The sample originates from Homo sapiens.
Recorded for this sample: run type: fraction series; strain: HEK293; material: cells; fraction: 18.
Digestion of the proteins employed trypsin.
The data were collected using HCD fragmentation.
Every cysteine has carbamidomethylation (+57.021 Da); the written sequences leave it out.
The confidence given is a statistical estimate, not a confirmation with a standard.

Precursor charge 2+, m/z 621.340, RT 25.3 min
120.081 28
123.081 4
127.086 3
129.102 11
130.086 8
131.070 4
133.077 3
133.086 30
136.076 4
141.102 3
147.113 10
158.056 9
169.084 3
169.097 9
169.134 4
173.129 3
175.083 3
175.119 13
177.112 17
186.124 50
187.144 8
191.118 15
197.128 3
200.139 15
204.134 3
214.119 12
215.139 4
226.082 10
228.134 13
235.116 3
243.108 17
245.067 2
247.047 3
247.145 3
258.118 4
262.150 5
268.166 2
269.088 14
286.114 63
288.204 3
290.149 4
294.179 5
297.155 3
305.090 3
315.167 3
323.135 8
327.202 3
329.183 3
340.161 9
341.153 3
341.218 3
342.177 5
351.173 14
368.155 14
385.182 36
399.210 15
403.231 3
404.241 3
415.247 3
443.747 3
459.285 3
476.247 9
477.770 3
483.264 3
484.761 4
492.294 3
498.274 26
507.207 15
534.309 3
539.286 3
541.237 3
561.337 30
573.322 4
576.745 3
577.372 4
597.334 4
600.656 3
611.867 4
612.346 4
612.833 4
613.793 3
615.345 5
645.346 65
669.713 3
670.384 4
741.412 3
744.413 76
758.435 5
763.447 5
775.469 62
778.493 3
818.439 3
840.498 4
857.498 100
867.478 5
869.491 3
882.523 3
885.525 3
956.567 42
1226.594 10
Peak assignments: 175.119 y1, 262.150 y2, 399.210 y3, 645.346 y5, 857.498 y7, 956.567 y8, 158.056 b1, 286.114 b2, 385.182 b3, 597.334 b5, 534.309 y9-NH3^2+, 269.088 b2-NH3, 368.155 b3-NH3, 258.118 a2, 612.833 parent-NH3^2+, 200.139 internal QV-CO, 228.134 internal QV, 247.145 internal VF, 341.218 internal QVL, 120.081 immonium F
Peptide call: [Carbamyl]-NQVLVFVHSR
Probability: 0.99
Formula: C55H88N18O15; Matched intensity: 41%; Bonds covered: 7 of 9; Protein match: U5 small nuclear ribonucleoprotein 200 kDa helicase (SNRNP200, O75643); Protein positions: 719-728; Neutral mass: 1240.665 Da; Residues the ladder does not order: L4-V5, F6-V7